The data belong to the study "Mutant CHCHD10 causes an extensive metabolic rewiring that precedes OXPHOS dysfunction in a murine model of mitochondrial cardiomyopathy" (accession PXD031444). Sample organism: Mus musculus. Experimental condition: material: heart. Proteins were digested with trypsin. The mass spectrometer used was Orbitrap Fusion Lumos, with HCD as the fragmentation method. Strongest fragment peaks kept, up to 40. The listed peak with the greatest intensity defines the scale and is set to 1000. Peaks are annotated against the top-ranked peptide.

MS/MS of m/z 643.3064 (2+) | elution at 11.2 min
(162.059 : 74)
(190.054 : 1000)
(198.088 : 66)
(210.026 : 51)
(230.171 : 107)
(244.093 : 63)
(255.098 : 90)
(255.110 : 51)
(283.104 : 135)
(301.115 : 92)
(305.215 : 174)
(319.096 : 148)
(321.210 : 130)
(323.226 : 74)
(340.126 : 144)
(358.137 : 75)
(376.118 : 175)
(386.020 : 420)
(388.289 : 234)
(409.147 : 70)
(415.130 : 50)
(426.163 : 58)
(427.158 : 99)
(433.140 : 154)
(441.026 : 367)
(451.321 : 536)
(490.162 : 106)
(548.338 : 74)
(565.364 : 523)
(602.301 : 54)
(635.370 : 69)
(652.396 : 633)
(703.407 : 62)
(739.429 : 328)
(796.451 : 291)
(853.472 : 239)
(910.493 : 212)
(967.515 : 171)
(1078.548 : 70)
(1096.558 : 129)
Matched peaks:
* 451.32 = y1
* 565.36 = y2
* 652.40 = y3
* 739.43 = y4
* 796.45 = y5
* 853.47 = y6
* 910.49 = y7
* 967.52 = y8
* 1096.56 = y9
* 190.05 = b1
* 319.10 = b2
* 376.12 = b3
* 433.14 = b4
* 490.16 = b5
* 548.34 = y2-NH3
* 635.37 = y3-NH3
* 1078.55 = y9-H2O
* 255.10 = b2-CH4SO
* 415.13 = b4-H2O
* 426.16 = b5-CH4SO
* 162.06 = a1
* 244.09 = int. EGG
* 301.12 = int. EGGG
* 305.22 = cleaved tag
ID: [Acetyl]-M[Oxidation]EGGGGSSNK[TMTpro]
Confidence: firm, 99%
Other possibilities: nothing close
Modified residues: acetylation on the N-terminus, oxidation on M1 and a TMTpro tag on K10
Monoisotopic mass: 1284.5941 Da
Precursor mass error: +3.2 ppm
Bond coverage: 9 of 9
Source protein: Mitochondrial import inner membrane translocase subunit TIM23 (Timm23, Q9CXU4)
Location: 1-10
Taxon: Mus musculus